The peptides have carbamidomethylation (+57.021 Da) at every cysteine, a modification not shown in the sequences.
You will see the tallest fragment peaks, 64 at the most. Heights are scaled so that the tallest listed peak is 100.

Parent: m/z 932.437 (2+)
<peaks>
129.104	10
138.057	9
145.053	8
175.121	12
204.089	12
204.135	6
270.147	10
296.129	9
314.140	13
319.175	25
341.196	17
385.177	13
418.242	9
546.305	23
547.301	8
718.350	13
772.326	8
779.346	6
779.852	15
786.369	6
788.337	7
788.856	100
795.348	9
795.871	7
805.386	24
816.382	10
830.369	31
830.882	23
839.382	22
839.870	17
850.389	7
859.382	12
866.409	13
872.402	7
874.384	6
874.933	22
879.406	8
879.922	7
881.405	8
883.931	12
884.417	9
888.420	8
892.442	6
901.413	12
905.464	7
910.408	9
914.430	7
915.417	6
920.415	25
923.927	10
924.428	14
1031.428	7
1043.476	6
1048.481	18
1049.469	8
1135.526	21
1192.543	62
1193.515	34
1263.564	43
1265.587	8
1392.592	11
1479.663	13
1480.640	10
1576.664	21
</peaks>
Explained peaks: 788.86 -> y17^2+; 1192.54 -> y13; 1263.56 -> y14; 830.37 -> y18-18^2+; 319.18 -> y3; 920.42 -> y10; 805.39 -> y9; 546.31 -> y6; 839.38 -> y18^2+; 1576.66 -> y17; 1135.53 -> y12; 1048.48 -> y11; 779.85 -> y17-18^2+; 924.43 -> prec-17^2+ isotope; 718.35 -> y8; 1479.66 -> y16; 385.18 -> internal PSEA; 314.14 -> internal PSE; 175.12 -> y1; 1392.59 -> y15; 270.15 -> b3-18; 816.38 -> b9; 923.93 -> prec-17^2+; 418.24 -> y4; 296.13 -> internal PSE-18; 1031.43 -> y11-17; 874.38 -> y19-17^2+
Leading candidate: VSTPSEAGSQDSGDGAVGSR
Chance of being right: 0.99
Other possibilities: -
PTMs: none | Calculated monoisotopic mass: 1862.8242 Da | Intensity explained: 61% | Cleavages seen: 15 of 19 | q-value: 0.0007 | Protein: Cytoplasmic dynein 1 intermediate chain 2 (DYNC1I2, Q13409) | Observed mass: 1862.859 Da | Order taken from the database: V1-S2, G13-D14, G15-A16, G18-S19

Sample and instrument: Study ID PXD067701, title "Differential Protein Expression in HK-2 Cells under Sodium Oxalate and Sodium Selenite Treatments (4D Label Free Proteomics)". This one is from Homo sapiens. Sample details: strain: HK-2; material: cells. Enzyme used for proteolysis: trypsin. Tandem mass spectra were obtained on Q Exactive by means of HCD fragmentation.